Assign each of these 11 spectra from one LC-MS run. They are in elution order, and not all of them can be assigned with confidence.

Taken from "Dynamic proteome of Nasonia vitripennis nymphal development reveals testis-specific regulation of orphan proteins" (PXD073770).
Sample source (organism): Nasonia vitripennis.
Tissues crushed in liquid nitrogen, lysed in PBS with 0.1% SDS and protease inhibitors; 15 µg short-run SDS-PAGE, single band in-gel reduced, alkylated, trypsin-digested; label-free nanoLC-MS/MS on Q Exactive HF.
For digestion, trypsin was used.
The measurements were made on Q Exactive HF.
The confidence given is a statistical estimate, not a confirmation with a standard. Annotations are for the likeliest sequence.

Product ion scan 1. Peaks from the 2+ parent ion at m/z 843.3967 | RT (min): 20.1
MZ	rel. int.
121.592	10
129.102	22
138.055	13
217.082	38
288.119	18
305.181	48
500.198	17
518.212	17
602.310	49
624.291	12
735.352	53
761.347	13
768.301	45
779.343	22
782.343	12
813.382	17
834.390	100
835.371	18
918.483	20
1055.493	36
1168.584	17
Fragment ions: 305.181 -> y3 +SAK, 602.310 -> y6 +PAE, 918.483 -> y9 +TSK, 1055.493 -> y10 +D(+21.98), 1168.584 -> y11 +I, 735.352 -> y14 2+ +ATE, 217.082 -> b2 +SE, 288.119 -> b3 +A, 518.212 -> b5 +TE, 768.301 -> b7 +ID(+21.98), 129.102 -> y1-H2O, 500.198 -> b5-H2O, 761.347 -> b15-H2O 2+, 834.390 -> precursor-H2O 2+
Rank 1: SEATEIDTSKPAESAK + a sodium ion in place of a proton (+21.982 Da) (site open)
Confidence: uncertain, 40%
Lower-ranked matches: something else (uncertain, 60%)
Measured neutral mass: 1684.779 Da

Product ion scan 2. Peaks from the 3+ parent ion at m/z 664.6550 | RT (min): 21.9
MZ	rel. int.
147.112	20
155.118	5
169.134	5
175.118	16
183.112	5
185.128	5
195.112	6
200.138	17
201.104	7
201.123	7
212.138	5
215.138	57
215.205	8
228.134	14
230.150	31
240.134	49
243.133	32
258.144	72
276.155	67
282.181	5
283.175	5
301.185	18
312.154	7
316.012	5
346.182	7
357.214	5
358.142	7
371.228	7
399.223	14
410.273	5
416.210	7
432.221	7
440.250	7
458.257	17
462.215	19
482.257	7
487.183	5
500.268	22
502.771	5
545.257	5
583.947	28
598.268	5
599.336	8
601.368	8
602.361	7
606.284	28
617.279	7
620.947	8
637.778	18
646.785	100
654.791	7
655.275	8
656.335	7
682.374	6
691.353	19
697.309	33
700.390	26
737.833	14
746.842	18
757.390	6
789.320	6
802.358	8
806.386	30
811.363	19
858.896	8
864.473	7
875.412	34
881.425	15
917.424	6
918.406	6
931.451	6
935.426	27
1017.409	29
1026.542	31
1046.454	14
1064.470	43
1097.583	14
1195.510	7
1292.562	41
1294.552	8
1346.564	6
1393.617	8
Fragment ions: 215.138 -> y2 +PV, 1195.510 -> b11, 1292.562 -> b12 +P, 646.785 -> b12 2+, 1393.617 -> b13 +T, 697.309 -> b13 2+, 637.778 -> b12-H2O 2+, 201.123 -> a2, 228.134 -> internal VAG
Rank 1: IDSMRMDSTTGPTPVAGGPV picked at isotope +3
Confidence: uncertain, 45%
Lower-ranked matches: something else (uncertain, 55%)
Measured neutral mass: 1990.943 Da (M+3 peak)

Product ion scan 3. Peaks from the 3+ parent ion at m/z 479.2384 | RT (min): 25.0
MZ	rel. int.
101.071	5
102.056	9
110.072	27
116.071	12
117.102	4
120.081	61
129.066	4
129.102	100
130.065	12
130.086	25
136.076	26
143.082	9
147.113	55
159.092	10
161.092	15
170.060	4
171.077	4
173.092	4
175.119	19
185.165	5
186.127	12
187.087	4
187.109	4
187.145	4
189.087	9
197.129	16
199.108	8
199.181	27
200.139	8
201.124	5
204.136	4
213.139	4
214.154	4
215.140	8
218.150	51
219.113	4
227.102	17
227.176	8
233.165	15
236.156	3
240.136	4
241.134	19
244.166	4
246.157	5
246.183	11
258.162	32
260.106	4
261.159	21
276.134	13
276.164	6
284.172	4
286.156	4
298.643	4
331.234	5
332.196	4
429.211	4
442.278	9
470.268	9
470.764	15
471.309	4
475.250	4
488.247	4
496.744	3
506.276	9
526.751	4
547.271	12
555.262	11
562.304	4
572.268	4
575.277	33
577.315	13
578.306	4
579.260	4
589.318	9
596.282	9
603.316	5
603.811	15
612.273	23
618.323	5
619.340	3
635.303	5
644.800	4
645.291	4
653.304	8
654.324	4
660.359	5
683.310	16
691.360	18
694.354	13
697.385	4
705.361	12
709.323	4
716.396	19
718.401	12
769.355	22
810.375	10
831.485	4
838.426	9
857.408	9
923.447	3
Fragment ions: 175.119 -> y1 +R, 506.276 -> y4 +SML, 577.315 -> y5 +A, 691.360 -> y6 +N, 838.426 -> y7 +F, 488.247 -> y8 2+ +H, 653.304 -> y11 2+ +ESN, 173.092 -> b3 2+ +KES, 596.282 -> b5 +NH, 298.643 -> b5 2+, 240.136 -> b2-H2O, 579.260 -> b5-NH3, 102.056 -> immonium E, 110.072 -> immonium H, 120.081 -> immonium F
Rank 1: KESNHFNASMLR picked at isotope +2
Confidence: secure, 98%
Lower-ranked matches: nothing close
Matched intensity: 17%
Taxon: Nasonia vitripennis
Measured neutral mass: 1434.693 Da (M+2 peak)

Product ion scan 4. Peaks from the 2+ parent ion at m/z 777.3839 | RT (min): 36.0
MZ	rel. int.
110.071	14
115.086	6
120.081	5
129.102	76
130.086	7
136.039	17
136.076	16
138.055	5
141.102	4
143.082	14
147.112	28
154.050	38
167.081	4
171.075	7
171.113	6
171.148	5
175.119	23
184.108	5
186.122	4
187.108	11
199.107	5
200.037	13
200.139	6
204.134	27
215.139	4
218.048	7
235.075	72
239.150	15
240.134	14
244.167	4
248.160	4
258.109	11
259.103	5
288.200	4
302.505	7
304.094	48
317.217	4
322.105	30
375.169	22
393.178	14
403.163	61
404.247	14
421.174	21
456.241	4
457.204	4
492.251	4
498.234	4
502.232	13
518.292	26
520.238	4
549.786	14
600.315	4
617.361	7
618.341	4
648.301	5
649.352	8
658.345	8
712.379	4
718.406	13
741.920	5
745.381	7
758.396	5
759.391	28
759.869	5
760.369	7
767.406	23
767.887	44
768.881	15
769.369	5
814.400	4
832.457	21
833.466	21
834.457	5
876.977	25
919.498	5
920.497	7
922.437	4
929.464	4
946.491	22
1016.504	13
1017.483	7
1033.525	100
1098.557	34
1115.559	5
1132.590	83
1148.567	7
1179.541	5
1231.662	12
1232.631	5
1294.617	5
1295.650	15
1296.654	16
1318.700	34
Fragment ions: 147.112 -> y1 +K, 204.134 -> y2 +G, 317.217 -> y3 +L, 404.247 -> y4 +S, 518.292 -> y5 +N, 617.361 -> y6 +V, 718.406 -> y7 +T, 832.457 -> y8 +N, 946.491 -> y9 +N, 1033.525 -> y10 +S, 1132.590 -> y11 +V, 1231.662 -> y12 +V, 1318.700 -> y13 +S, 235.075 -> b2 +SM(+15.99), 322.105 -> b3 +S, 421.174 -> b4 +V, 520.238 -> b5 +V, 129.102 -> y1-H2O, 130.086 -> y1-NH3, 186.122 -> y2-H2O, 187.108 -> y2-NH3, 929.464 -> y9-NH3, 1016.504 -> y10-NH3, 1115.559 -> y11-NH3, 171.075 -> b2-CH4SO, 258.109 -> b3-CH4SO, 304.094 -> b3-H2O, 403.163 -> b4-H2O, 456.241 -> b5-CH4SO, 502.232 -> b5-H2O, 393.178 -> a4, 492.251 -> a5, 767.887 -> precursor-H2O 2+, 171.113 -> internal LG, 833.466 -> y8 M+1
Rank 1: SM(+15.99)SVVSNNTVNSLGK picked at isotope +1
Confidence: secure, 99%
Lower-ranked matches: nothing close
Matched intensity: 61%
Measured neutral mass: 1552.753 Da (M+1 peak)

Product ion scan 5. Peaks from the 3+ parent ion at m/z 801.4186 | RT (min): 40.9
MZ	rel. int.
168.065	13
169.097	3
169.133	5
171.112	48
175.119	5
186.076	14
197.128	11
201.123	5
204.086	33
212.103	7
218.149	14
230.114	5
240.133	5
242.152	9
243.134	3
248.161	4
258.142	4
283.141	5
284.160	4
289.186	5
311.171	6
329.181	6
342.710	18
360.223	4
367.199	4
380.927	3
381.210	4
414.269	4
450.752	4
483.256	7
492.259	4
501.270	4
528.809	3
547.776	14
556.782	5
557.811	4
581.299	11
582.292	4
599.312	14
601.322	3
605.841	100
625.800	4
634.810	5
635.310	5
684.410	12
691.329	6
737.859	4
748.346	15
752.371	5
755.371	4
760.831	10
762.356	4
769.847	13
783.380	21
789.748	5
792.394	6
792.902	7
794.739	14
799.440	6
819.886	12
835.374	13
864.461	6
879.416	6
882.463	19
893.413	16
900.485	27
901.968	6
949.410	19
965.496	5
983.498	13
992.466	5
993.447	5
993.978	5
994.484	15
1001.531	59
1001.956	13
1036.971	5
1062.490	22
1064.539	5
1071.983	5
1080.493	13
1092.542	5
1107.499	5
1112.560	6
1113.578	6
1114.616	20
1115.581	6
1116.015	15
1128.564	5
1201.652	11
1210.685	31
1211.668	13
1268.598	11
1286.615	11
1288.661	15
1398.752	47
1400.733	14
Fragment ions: 218.149 -> y2 +AK, 414.269 -> y4 +PV, 684.410 -> y6 +NR, 342.710 -> y6 2+, 799.440 -> y7 +D, 900.485 -> y8 +T, 450.752 -> y8 2+, 1001.531 -> y9 +T, 501.270 -> y9 2+, 1114.616 -> y10 +L, 557.811 -> y10 2+, 1201.652 -> y11 +S, 601.322 -> y11 2+, 1288.661 -> y12 +S, 599.312 -> b5, 882.463 -> b8 +PSV, 983.498 -> b9 +T, 492.259 -> b9 2+, 1112.560 -> b10 +E, 556.782 -> b10 2+, 1286.615 -> b12 +SS, 993.978 -> b18 2+, 201.123 -> y2-NH3, 581.299 -> b5-H2O, 582.292 -> b5-NH3, 864.461 -> b8-H2O, 965.496 -> b9-H2O, 483.256 -> b9-H2O 2+, 547.776 -> b10-H2O 2+, 1268.598 -> b12-H2O, 634.810 -> b12-H2O 2+, 792.394 -> b15-H2O 2+, 794.739 -> precursor-H2O 3+, 284.160 -> internal PSV, 635.310 -> b12-H2O 2+ M+1, 792.902 -> b15-H2O 2+ M+1, 994.484 -> b18 2+ M+1
Rank 1: EAERIPSVTESSLTTDNRPVAK picked at isotope +2
Confidence: secure, 99%
Lower-ranked matches: nothing close
Matched intensity: 36%
Measured neutral mass: 2401.234 Da (M+2 peak)

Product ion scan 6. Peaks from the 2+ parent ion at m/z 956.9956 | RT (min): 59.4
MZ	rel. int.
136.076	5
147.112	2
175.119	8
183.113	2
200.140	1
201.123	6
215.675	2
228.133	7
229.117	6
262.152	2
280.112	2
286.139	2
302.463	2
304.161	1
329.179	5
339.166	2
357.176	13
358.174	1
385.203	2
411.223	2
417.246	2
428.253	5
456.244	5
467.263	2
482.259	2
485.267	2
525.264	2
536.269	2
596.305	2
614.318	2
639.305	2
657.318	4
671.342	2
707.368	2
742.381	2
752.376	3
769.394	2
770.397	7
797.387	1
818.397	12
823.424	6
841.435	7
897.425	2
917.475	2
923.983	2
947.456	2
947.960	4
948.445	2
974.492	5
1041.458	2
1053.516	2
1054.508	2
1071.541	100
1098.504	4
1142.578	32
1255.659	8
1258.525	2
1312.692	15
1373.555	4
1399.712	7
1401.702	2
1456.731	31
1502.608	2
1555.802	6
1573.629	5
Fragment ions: 175.119 -> y1 +R, 304.161 -> y2 +E, 417.246 -> y3 +L, 818.397 -> y7, 917.475 -> y8 +V, 974.492 -> y9 +G, 1071.541 -> y10 +P, 536.269 -> y10 2+, 1142.578 -> y11 +A, 1255.659 -> y12 +L, 1312.692 -> y13 +G, 1399.712 -> y14 +S, 1456.731 -> y15 +G, 1555.802 -> y16 +V, 228.133 -> b3 +AGV, 357.176 -> b4 +E, 456.244 -> b5 +V, 657.318 -> b8 +GSG, 770.397 -> b9 +L, 841.435 -> b10 +A, 1053.516 -> y10-H2O, 1054.508 -> y10-NH3, 769.394 -> y16-H2O 2+, 339.166 -> b4-H2O, 639.305 -> b8-H2O, 823.424 -> b10-H2O, 200.140 -> a3, 329.179 -> a4, 201.123 -> internal VE-CO, 229.117 -> internal VE, 286.139 -> internal GVE
Rank 1: AGVEVGSGLAPGVGSQELER picked at isotope +1
Confidence: secure, 99%
Lower-ranked matches: nothing close
Matched intensity: 80%
Taxon: Nasonia vitripennis
Measured neutral mass: 1911.977 Da (M+1 peak)

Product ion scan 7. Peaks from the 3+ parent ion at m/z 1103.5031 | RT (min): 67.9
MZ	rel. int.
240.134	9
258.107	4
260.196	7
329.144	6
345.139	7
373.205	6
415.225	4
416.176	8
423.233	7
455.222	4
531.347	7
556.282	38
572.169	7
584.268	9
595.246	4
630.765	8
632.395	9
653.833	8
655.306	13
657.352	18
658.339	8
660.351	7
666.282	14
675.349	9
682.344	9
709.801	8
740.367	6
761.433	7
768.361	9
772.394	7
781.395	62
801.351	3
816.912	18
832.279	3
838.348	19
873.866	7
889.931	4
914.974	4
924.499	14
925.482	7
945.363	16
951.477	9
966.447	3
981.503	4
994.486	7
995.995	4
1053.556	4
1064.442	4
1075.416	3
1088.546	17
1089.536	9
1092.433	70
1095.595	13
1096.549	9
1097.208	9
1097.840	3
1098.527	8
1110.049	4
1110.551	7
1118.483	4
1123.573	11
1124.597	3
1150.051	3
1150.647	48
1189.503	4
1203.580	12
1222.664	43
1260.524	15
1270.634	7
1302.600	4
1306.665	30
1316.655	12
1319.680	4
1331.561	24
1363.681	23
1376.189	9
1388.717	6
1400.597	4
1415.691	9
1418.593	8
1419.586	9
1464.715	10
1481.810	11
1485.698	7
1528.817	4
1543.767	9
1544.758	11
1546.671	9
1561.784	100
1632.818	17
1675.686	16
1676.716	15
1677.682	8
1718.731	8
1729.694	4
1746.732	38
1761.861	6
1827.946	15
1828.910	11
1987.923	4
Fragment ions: 260.196 -> y2 +IK, 531.347 -> y5 +SAL, 632.395 -> y6 +T, 761.433 -> y7 +E, 924.499 -> y8 +Y, 1306.665 -> y12, 653.833 -> y12 2+, 1363.681 -> y13 +G, 682.344 -> y13 2+, 1464.715 -> y14 +T, 1561.784 -> y15 +P, 781.395 -> y15 2+, 1632.818 -> y16 +A, 816.912 -> y16 2+, 1761.861 -> y17 +E, 572.169 -> b4, 832.279 -> b6 +PY, 945.363 -> b7 +L, 1092.433 -> b8 +F, 595.246 -> b9 2+ +P, 1260.524 -> b10 +A, 630.765 -> b10 2+, 1331.561 -> b11 +A, 666.282 -> b11 2+, 1418.593 -> b12 +S, 709.801 -> b12 2+, 1675.686 -> b14 +QE, 838.348 -> b14 2+, 1746.732 -> b15 +A, 873.866 -> b15 2+, 1543.767 -> y15-H2O, 1544.758 -> y15-NH3, 772.394 -> y15-H2O 2+, 1485.698 -> y28-NH3 2+, 1075.416 -> b8-NH3, 1400.597 -> b12-H2O, 1729.694 -> b15-NH3, 1064.442 -> a8, 1718.731 -> a15, 240.134 -> internal PAA, 258.107 -> internal QE, 329.144 -> internal QEA, 345.139 -> internal SQE, 373.205 -> internal TSAL, 416.176 -> internal ASQE, 455.222 -> internal PAASQ, 584.268 -> internal PAASQE, 1419.586 -> b12 M+1
Rank 1: C(+57.02)C(+57.02)NHPYLFPAASQEAPTGPNGNYETSALIK picked at isotope +1
Confidence: secure, 99%
Lower-ranked matches: nothing close
Matched intensity: 58%
Measured neutral mass: 3307.487 Da (M+1 peak)

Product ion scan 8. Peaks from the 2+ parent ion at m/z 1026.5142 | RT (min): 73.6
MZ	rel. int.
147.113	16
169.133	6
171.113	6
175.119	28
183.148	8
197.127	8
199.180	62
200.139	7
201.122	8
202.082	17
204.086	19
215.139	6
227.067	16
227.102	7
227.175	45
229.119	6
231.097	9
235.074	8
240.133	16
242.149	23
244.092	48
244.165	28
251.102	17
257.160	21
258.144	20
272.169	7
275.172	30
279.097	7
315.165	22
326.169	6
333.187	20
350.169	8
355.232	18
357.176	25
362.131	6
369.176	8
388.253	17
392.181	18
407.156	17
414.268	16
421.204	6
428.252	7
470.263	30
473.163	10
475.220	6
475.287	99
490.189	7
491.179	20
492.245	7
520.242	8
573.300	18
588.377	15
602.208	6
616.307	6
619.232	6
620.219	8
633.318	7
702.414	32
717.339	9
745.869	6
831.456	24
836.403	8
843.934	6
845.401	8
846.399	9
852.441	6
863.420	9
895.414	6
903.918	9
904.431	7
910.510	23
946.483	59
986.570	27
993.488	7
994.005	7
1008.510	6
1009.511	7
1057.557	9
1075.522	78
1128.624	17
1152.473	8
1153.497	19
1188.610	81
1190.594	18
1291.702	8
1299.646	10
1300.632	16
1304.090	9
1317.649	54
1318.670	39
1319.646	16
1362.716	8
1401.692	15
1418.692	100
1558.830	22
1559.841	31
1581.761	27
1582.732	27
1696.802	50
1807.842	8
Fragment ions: 147.113 -> y1 +K, 275.172 -> y2 +Q, 388.253 -> y3 +L, 475.287 -> y4 +S, 588.377 -> y5 +I, 702.414 -> y6 +N, 831.456 -> y7 +E, 946.483 -> y8 +D, 1075.522 -> y9 +E, 1188.610 -> y10 +L, 1317.649 -> y11 +E, 1418.692 -> y12 +T, 1581.761 -> y13 +Y, 1696.802 -> y14 +D, 227.175 -> b2 +LL, 355.232 -> b3 +Q, 470.263 -> b4 +D, 633.318 -> b5 +Y, 863.420 -> b7 +TE, 257.160 -> y2-H2O, 258.144 -> y2-NH3, 1299.646 -> y11-H2O, 1300.632 -> y11-NH3, 1401.692 -> y12-NH3, 1807.842 -> y15-NH3, 903.918 -> y15-H2O 2+, 717.339 -> b6-NH3, 845.401 -> b7-H2O, 846.399 -> b7-NH3, 199.180 -> a2, 201.122 -> internal IS, 231.097 -> internal TE, 242.149 -> internal LQ, 244.092 -> internal QD, 251.102 -> internal DY-CO, 279.097 -> internal DY, 315.165 -> internal NIS, 357.176 -> internal LQD, 407.156 -> internal QDY, 428.252 -> internal NISL, 520.242 -> internal LQDY
Rank 1: LLQDYTELEDENISLQK picked at isotope +1
Confidence: secure, 99%
Lower-ranked matches: nothing close
Matched intensity: 62%
Measured neutral mass: 2051.014 Da (M+1 peak)

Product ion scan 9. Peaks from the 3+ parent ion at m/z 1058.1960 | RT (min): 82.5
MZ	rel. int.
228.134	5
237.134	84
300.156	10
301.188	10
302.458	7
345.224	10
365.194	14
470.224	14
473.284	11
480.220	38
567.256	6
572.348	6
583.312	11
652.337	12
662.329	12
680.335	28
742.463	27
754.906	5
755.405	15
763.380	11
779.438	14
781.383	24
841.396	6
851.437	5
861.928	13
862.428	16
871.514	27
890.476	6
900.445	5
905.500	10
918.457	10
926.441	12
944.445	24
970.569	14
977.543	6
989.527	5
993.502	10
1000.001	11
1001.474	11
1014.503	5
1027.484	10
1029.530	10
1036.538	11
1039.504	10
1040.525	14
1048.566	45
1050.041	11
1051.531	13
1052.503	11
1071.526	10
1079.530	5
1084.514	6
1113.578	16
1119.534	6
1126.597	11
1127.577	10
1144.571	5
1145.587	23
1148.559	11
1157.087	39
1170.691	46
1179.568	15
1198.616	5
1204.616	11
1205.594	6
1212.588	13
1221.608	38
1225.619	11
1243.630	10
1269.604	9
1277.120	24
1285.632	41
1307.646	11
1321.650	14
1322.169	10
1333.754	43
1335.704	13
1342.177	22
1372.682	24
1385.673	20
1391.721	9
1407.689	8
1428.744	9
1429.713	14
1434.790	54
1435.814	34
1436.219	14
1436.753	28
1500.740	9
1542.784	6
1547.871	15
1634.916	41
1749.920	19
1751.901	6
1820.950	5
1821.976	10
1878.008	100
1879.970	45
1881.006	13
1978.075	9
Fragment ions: 890.476 -> y8, 1048.566 -> y10 +SA, 1145.587 -> y11 +P, 861.928 -> y15 2+, 918.457 -> y16 2+ +L, 1000.001 -> y17 2+ +Y, 1113.578 -> y19 2+ +IN, 1157.087 -> y20 2+ +S, 1221.608 -> y21 2+ +E, 1285.632 -> y22 2+ +Q, 1342.177 -> y23 2+ +L, 1385.673 -> y24 2+ +S, 1436.219 -> y25 2+ +T, 1500.740 -> y26 2+ +E, 300.156 -> b3 +GLE, 1127.577 -> y11-H2O, 1148.559 -> y20-NH3 2+, 1212.588 -> y21-H2O 2+, 1277.120 -> y22-NH3 2+, 470.224 -> b5-H2O, 583.312 -> b6-H2O, 841.396 -> b8-NH3, 1040.525 -> b10-H2O, 1051.531 -> precursor-H2O 3+, 862.428 -> y15 2+ M+1
Rank 1: GLETSLQESINYLNFC(+57.02)RPSAVSMQNALK picked at isotope +2
Confidence: secure, 99%
Lower-ranked matches: nothing close
Matched intensity: 27%
Measured neutral mass: 3171.566 Da (M+2 peak)

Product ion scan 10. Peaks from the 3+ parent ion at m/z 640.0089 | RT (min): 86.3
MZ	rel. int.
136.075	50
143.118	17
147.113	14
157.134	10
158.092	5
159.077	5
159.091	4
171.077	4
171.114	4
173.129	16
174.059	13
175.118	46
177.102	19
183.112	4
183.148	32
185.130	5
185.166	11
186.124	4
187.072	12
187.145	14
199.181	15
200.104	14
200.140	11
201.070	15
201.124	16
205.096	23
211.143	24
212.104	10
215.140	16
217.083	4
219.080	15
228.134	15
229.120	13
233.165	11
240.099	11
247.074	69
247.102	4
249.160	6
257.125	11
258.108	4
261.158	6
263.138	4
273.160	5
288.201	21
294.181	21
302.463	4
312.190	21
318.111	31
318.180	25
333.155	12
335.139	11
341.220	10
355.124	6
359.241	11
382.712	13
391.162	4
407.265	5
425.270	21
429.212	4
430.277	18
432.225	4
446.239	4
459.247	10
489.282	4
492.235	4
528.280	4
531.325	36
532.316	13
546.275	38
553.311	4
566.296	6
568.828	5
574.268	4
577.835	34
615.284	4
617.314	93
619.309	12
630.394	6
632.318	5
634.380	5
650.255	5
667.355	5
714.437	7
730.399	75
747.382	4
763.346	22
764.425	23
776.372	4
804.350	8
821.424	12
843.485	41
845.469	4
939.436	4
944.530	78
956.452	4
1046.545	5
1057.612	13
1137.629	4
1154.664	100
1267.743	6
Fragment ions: 175.118 -> y1 +R, 459.247 -> y3 +FH, 546.275 -> y4 +S, 617.314 -> y5 +A, 730.399 -> y6 +I, 843.485 -> y7 +L, 944.530 -> y8 +T, 1057.612 -> y9 +I, 1154.664 -> y10 +P, 577.835 -> y10 2+, 1267.743 -> y11 +L, 634.380 -> y11 2+, 247.074 -> b2 +MD, 318.111 -> b3 +A, 650.255 -> b6 +QGF, 763.346 -> b7 +L, 158.092 -> y1-NH3, 1137.629 -> y10-NH3, 568.828 -> y10-H2O 2+, 956.452 -> b9-NH3, 219.080 -> a2, 157.134 -> internal IA-CO, 159.077 -> internal AS, 177.102 -> internal GF-CO, 183.148 -> internal LP-CO, 185.130 -> internal IA, 187.072 -> internal DA, 187.145 -> internal IT-CO, 200.104 -> internal AQ, 205.096 -> internal GF, 211.143 -> internal LP, 215.140 -> internal IT, 233.165 -> internal FL-CO, 257.125 -> internal AQG, 261.158 -> internal FL, 294.181 -> internal PIT-H2O, 312.190 -> internal PIT, 318.180 -> internal GFL, 333.155 -> internal QGF, 446.239 -> internal QGFL
Rank 1: MDAQGFLPITLIASFHR picked at isotope +1
Confidence: secure, 99%
Lower-ranked matches: nothing close
Matched intensity: 63%
Measured neutral mass: 1917.005 Da (M+1 peak)

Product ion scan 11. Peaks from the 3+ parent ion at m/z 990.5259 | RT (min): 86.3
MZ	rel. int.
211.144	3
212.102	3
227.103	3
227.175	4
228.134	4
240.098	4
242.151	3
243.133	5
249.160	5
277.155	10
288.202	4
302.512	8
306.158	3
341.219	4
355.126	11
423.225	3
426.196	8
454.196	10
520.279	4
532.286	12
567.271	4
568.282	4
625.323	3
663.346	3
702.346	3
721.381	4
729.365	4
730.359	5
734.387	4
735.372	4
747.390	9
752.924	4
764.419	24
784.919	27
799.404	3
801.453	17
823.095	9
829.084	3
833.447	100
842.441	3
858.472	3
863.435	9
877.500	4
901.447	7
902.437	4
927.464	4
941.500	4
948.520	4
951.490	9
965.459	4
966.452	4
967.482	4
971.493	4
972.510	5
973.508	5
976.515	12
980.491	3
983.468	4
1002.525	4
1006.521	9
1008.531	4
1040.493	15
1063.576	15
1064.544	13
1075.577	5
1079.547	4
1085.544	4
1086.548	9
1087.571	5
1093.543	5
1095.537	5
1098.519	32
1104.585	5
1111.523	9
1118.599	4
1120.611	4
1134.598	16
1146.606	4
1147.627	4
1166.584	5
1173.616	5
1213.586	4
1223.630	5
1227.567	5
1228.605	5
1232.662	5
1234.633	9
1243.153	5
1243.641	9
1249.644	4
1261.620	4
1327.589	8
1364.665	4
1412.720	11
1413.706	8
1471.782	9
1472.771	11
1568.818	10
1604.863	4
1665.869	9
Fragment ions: 288.202 -> y2 +LR, 877.500 -> y7, 1079.547 -> y9 +SD, 1249.644 -> y11 +GI, 625.323 -> y11 2+, 1412.720 -> y12 +Y, 1006.521 -> y18 2+, 801.453 -> b7, 858.472 -> b8 +G, 747.390 -> y13-H2O 2+
Rank 1: VPYNLLTGVLDGNTVYGISDEFANKLR picked at isotope +1
Confidence: uncertain, 50%
Lower-ranked matches: something else (uncertain, 50%)
Measured neutral mass: 2968.556 Da (M+1 peak)